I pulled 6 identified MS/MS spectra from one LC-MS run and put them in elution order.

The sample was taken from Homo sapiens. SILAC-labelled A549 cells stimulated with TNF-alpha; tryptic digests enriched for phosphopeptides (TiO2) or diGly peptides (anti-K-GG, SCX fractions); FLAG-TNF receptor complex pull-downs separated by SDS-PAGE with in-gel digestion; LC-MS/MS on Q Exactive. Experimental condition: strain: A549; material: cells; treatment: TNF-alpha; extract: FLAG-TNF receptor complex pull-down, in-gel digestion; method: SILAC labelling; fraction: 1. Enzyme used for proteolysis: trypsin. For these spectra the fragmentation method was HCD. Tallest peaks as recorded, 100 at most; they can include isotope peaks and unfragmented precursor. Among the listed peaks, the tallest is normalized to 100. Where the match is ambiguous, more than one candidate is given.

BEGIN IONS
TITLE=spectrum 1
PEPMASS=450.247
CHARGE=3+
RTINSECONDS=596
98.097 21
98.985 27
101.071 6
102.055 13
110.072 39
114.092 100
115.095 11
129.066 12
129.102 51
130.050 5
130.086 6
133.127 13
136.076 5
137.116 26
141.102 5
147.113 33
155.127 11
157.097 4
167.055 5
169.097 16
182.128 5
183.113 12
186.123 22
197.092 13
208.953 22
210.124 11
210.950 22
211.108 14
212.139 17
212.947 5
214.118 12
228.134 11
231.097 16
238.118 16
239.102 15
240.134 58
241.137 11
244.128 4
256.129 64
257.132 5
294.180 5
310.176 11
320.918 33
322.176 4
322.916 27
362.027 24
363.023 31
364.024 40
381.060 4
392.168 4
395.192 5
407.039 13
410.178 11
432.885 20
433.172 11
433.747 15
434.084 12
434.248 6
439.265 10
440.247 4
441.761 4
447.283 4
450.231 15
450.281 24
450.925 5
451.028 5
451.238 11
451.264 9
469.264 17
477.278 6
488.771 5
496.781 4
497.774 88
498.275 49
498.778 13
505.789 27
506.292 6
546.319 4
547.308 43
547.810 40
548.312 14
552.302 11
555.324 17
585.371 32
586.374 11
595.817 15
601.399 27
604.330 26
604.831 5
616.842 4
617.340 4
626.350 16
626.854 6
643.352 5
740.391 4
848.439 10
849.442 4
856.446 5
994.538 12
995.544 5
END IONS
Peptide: [+42.0106]-VNVGAGSHPNKVK
Posterior probability: 99%
Modified residues: acetylation on the N-terminus; Formula: C58H97N19O18; Calculated monoisotopic mass: 1347.7259 Da; Protein match: Filamin-A (FLNA, P21333); Location: 761-773; Precursor neutral mass: 1347.719 Da; Stretches of unproven order: G6-H8, P9-V12
Fragment matches: 110.072 (imm. H); 114.092 (a1); 115.095 (a1 13C); 129.102 (y1-H2O); 130.086 (y1-NH3); 147.113 (y1); 228.134 (a2); 238.118 (b2-H2O); 239.102 (b2-NH3); 256.129 (b2); 257.132 (b2 13C); 395.192 (b4-NH3); 433.747 (y8++); 434.248 (y8++ 13C); 439.265 (internal PNKV); 469.264 (y9++); 488.771 (y10-H2O++); 497.774 (y10++); 498.275 (y10++ 13C); 498.778 (y10++ 13C2); 547.308 (y11++); 547.810 (y11++ 13C); 548.312 (y11++ 13C2); 585.371 (y5); 586.374 (y5 13C); 595.817 (y12-NH3++); 604.330 (y12++); 604.831 (y12++ 13C); 994.538 (y10); 995.544 (y10 13C)

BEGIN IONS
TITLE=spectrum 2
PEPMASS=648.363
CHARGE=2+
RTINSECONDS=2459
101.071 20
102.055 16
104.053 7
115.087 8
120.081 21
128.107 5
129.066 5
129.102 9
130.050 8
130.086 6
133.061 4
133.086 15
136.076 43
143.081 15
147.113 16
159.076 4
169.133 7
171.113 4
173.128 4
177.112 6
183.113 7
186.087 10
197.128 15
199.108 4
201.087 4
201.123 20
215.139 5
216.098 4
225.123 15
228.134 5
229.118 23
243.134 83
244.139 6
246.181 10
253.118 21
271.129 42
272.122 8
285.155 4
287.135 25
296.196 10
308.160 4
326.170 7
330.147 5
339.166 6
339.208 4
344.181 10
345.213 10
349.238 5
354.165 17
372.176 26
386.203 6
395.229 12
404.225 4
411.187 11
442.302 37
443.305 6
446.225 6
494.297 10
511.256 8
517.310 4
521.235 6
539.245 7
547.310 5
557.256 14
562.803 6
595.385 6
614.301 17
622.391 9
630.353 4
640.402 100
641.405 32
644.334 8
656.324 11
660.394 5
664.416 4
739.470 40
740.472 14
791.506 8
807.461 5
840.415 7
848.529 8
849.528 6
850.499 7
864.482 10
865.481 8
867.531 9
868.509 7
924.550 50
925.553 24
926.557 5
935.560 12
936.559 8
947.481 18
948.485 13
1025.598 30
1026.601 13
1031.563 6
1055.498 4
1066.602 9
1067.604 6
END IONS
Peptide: [+42.0106]-DLTGQVPTPVVK
Posterior probability: 99%
Modified residues: acetylation on the N-terminus; Formula: C58H98N14O19; Calculated monoisotopic mass: 1294.7133 Da; Protein match: Microtubule-associated protein 1B (MAP1B, P46821); Location: 520-531; Precursor neutral mass: 1294.711 Da; Stretches of unproven order: D1-L2, P7-T8, P9-V10
Fragment matches: 101.071 (imm. Q); 129.102 (y1-H2O); 130.050 (a1); 130.086 (y1-NH3); 147.113 (y1); 159.076 (internal TG); 169.133 (internal VP-CO); 171.113 (internal PT-CO); 186.087 (internal GQ); 197.128 (internal VP); 199.108 (internal PT); 215.139 (internal LT); 228.134 (internal QV); 243.134 (a2); 244.139 (a2 13C); 246.181 (y2); 253.118 (b2-H2O); 271.129 (b2); 285.155 (internal GQV); 287.135 (internal TGQ); 296.196 (internal PVV); 344.181 (a3); 354.165 (b3-H2O); 372.176 (b3); 386.203 (internal TGQV); 395.229 (internal VPTP); 411.187 (b4-H2O); 442.302 (y4); 443.305 (y4 13C); 494.297 (internal PTPVV); 539.245 (b5-H2O); 557.256 (b5); 622.391 (y6-H2O); 640.402 (y6); 641.405 (y6 13C); 656.324 (b6); 739.470 (y7); 740.472 (y7 13C); 850.499 (y8-NH3); 867.531 (y8); 924.550 (y9); 925.553 (y9 13C); 926.557 (y9 13C2); 1025.598 (y10); 1026.601 (y10 13C)
Probably mixed in: AAEAGGAEEQYGFLTTPTK (3+), giving 143.081 (b2); 272.122 (b3); 345.213 (y3); 547.310 (y5); 660.394 (y6); 807.461 (y7); 864.482 (y8)

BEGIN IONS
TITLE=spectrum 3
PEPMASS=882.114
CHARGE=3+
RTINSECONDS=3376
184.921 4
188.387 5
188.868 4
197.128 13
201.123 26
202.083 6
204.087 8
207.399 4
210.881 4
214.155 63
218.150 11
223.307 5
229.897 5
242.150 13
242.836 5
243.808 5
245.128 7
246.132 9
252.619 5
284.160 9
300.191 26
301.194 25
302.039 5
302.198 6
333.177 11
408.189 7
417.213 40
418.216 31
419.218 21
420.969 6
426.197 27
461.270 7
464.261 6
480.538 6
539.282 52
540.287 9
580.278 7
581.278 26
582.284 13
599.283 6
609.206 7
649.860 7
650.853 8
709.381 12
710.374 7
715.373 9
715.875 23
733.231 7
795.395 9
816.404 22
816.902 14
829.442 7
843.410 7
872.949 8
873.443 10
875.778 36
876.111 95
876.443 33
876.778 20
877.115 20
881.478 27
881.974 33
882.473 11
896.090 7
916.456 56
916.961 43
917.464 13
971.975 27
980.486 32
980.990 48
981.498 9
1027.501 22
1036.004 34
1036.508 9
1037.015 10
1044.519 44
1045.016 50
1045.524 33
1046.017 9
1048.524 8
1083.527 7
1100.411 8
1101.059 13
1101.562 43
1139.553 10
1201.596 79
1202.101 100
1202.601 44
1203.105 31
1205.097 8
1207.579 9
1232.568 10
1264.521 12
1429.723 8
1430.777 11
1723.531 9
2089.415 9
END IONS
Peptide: QISNLQQSISDAEQRGENALKDAK at M+1
Posterior probability: 85%
Other candidates: none of these (15%)
Modified residues: none; Formula: C108H183N35O42; Calculated monoisotopic mass: 2642.3260 Da; Protein match: Keratin, type II cytoskeletal 1 (KRT1, P04264); Location: 418-441; Precursor neutral mass: 2643.320 Da (M+1 peak); Stretches of unproven order: Q1-I2, S3-N4, S10-D11, A12-L20, A23-K24
Fragment matches: 201.123 (y2-NH3); 202.083 (internal SN); 214.155 (a2); 218.150 (y2); 242.150 (b2); 333.177 (y3); 426.197 (b4-NH3); 461.270 (y4); 539.282 (b5-NH3); 540.287 (b5-NH3 13C); 715.373 (y13++); 715.875 (y13++ 13C); 795.395 (b7-NH3); 816.404 (y15++); 816.902 (y15++ 13C); 872.949 (y16++); 873.443 (y16++ 13C); 875.778 (precursor-H2O+++); 876.111 (precursor-NH3+++); 876.443 (precursor-NH3+++ 13C); 876.778 (precursor-NH3+++ 13C2); 877.115 (precursor-NH3+++ 13C3); 916.456 (y17++); 916.961 (y17++ 13C); 917.464 (y17++ 13C2); 971.975 (y18-NH3++); 980.486 (y18++); 980.990 (y18++ 13C); 981.498 (y18++ 13C2); 1036.004 (y19-NH3++); 1036.508 (y19-NH3++ 13C); 1037.015 (y19-NH3++ 13C2); 1044.519 (y19++); 1045.016 (y19++ 13C); 1045.524 (y19++ 13C2); 1046.017 (y19++ 13C3); 1083.527 (b20-NH3++); 1101.059 (y20++); 1101.562 (y20++ 13C); 1201.596 (y22++); 1202.101 (y22++ 13C); 1202.601 (y22++ 13C2); 1203.105 (y22++ 13C3)

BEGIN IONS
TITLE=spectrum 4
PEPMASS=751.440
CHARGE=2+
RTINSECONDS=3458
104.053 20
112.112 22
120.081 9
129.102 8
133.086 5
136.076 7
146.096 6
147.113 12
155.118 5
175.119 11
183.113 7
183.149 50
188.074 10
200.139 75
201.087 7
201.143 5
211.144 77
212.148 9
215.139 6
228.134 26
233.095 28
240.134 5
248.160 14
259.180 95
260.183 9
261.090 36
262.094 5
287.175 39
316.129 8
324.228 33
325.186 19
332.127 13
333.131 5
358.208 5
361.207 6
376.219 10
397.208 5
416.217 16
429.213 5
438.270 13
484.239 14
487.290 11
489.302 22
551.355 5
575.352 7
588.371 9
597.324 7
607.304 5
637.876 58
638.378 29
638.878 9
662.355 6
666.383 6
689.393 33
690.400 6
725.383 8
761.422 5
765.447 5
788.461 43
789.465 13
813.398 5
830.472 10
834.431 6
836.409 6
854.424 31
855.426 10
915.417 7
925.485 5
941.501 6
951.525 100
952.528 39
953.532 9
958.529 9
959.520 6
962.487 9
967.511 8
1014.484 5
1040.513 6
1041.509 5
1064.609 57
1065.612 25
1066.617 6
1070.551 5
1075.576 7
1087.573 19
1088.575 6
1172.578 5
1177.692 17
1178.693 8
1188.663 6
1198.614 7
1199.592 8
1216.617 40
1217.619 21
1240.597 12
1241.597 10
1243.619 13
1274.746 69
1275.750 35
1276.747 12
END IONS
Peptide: NLPLIYVNTSVIR
Posterior probability: 99%
Modified residues: none; Formula: C69H116N18O19; Calculated monoisotopic mass: 1500.8664 Da; Protein match: Intermembrane lipid transfer protein VPS13B (VPS13B, Q7Z7G8); Location: 1543-1555; Precursor neutral mass: 1500.865 Da; Stretches of unproven order: N1-L2, T9-I12
Fragment matches: 136.076 (imm. Y); 175.119 (y1); 200.139 (a2); 201.143 (a2 13C); 228.134 (b2); 324.228 (internal LPL); 325.186 (b3); 438.270 (b4); 487.290 (internal PLIY); 551.355 (b5); 575.352 (y5); 637.876 (y11++); 638.378 (y11++ 13C); 638.878 (y11++ 13C2); 689.393 (y6); 690.400 (y6 13C); 788.461 (y7); 789.465 (y7 13C); 951.525 (y8); 952.528 (y8 13C); 953.532 (y8 13C2); 1064.609 (y9); 1065.612 (y9 13C); 1066.617 (y9 13C2); 1177.692 (y10); 1178.693 (y10 13C); 1274.746 (y11); 1275.750 (y11 13C); 1276.747 (y11 13C2)
Probably mixed in: MEAEDYVMAVVDK (2+), giving 147.113 (y1); 261.090 (b2); 332.127 (b3); 361.207 (y3); 662.355 (y6); 761.422 (y7)

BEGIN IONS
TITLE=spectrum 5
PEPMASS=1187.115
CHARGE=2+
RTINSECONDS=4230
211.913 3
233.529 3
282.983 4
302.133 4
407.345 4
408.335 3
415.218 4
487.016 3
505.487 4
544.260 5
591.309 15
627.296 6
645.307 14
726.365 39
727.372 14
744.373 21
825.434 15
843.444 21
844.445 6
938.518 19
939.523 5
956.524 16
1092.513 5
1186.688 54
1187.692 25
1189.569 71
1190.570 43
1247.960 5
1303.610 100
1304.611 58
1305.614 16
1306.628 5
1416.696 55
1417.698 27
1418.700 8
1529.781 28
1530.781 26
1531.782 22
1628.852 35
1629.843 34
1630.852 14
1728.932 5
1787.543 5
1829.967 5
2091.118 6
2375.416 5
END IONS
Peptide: SDVLETVVLINPSDEAVSTEVR at M+1
Posterior probability: 90%
Modified residues: none; Formula: C101H170N26O39; Calculated monoisotopic mass: 2371.2118 Da; Protein match: Microtubule-associated protein 1B (MAP1B, P46821); Location: 104-125; Precursor neutral mass: 2372.215 Da (M+1 peak); Stretches of unproven order: S1-V3, S13-V17, S18-R22
Fragment matches: 302.133 (b3); 415.218 (b4); 544.260 (b5); 591.309 (y5); 627.296 (b6-H2O); 645.307 (b6); 726.365 (b7-H2O); 727.372 (b7-H2O 13C); 744.373 (b7); 825.434 (b8-H2O); 843.444 (b8); 844.445 (b8 13C); 938.518 (b9-H2O); 939.523 (b9-H2O 13C); 956.524 (b9); 1092.513 (y10); 1189.569 (y11); 1190.570 (y11 13C); 1303.610 (y12); 1304.611 (y12 13C); 1305.614 (y12 13C2); 1306.628 (y12 13C3); 1416.696 (y13); 1417.698 (y13 13C); 1418.700 (y13 13C2); 1529.781 (y14); 1530.781 (y14 13C); 1531.782 (y14 13C2); 1628.852 (y15); 1629.843 (y15 13C); 1630.852 (y15 13C2)

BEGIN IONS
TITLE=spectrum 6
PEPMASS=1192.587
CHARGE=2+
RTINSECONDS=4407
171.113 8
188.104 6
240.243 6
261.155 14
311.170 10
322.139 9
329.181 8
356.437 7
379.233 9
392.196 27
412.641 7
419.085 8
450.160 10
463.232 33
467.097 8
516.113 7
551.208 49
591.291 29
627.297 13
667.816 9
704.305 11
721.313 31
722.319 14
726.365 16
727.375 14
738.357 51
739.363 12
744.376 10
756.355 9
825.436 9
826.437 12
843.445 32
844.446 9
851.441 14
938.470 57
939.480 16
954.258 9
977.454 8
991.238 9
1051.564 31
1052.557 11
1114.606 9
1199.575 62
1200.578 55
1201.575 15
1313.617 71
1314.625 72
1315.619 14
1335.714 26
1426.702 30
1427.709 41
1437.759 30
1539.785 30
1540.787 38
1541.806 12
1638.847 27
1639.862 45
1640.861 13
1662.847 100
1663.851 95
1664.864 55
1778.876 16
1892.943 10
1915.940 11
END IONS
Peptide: AVTGYNDPETGNIISLFQAMNK at M+1
Posterior probability: 90%
Modified residues: none; Formula: C104H163N27O35S; Calculated monoisotopic mass: 2382.1526 Da; Protein match: Desmoplakin (DSP, P15924); Location: 2335-2356; Precursor neutral mass: 2383.159 Da (M+1 peak); Stretches of unproven order: A1-V2, T3-G4, Y5-D7, P8-T10, G11-I13, N21-K22
Fragment matches: 171.113 (b2); 261.155 (y2); 311.170 (b4-H2O); 322.139 (internal TGY); 329.181 (b4); 392.196 (y3); 450.160 (internal GYND); 463.232 (y4); 591.291 (y5); 721.313 (b7); 722.319 (b7 13C); 738.357 (y6); 739.363 (y6 13C); 851.441 (y7); 938.470 (y8); 939.480 (y8 13C); 1051.564 (y9); 1335.714 (y12); 1662.847 (y15); 1663.851 (y15 13C); 1664.864 (y15 13C2)